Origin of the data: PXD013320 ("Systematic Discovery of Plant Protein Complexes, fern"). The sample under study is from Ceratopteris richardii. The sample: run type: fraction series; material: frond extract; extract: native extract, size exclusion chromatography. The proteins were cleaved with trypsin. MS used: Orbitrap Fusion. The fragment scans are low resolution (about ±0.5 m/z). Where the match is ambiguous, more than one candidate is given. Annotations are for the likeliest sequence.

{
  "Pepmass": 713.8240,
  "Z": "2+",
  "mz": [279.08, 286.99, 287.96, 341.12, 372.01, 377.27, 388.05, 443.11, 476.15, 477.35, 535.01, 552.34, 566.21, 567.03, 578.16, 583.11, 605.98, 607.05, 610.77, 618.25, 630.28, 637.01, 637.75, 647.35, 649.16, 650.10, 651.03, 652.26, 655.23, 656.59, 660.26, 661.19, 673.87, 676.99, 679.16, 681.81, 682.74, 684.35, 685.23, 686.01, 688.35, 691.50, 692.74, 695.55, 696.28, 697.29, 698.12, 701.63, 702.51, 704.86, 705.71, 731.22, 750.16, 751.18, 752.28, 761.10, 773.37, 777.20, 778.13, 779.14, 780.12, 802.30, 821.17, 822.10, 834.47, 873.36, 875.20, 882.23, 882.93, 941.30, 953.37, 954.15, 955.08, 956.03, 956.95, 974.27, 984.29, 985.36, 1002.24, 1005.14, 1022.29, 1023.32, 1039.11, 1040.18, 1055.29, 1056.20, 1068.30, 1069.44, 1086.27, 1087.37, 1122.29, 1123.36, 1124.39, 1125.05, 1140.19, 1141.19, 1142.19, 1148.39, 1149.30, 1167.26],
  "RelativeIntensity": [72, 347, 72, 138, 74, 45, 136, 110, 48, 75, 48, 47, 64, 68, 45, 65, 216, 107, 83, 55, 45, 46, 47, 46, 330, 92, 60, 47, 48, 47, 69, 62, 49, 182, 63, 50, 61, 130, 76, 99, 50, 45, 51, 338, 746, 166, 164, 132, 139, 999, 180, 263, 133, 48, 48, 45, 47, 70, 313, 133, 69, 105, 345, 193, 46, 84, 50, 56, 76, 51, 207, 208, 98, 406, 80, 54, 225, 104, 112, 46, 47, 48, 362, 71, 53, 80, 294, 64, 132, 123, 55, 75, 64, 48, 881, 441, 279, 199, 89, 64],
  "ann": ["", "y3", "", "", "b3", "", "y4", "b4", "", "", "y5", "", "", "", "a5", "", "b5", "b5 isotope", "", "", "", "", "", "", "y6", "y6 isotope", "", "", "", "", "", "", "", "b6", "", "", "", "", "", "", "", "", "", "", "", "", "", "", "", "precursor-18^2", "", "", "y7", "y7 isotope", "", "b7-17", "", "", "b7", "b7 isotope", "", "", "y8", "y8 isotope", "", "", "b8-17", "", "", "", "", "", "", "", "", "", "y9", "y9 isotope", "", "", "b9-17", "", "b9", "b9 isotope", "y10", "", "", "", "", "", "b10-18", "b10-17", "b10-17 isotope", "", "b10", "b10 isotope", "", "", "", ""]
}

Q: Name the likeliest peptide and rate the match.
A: NAWAYATNFTPGN (high)

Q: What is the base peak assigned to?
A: That peak, m/z 704.86, is precursor-18^2: the whole peptide after loss of water.

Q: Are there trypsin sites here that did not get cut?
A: Count: 0.

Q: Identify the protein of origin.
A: Chlorophyll a-b binding protein, chloroplastic (KP509_17G067600, A0A8T2SXU4), residues 256 to 268 (not unique: other genes encoding it, 1).

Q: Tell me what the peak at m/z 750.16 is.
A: The ion at m/z 750.16 is y7, corresponding to the last 7 residues (TNFTPGN), charge 1+.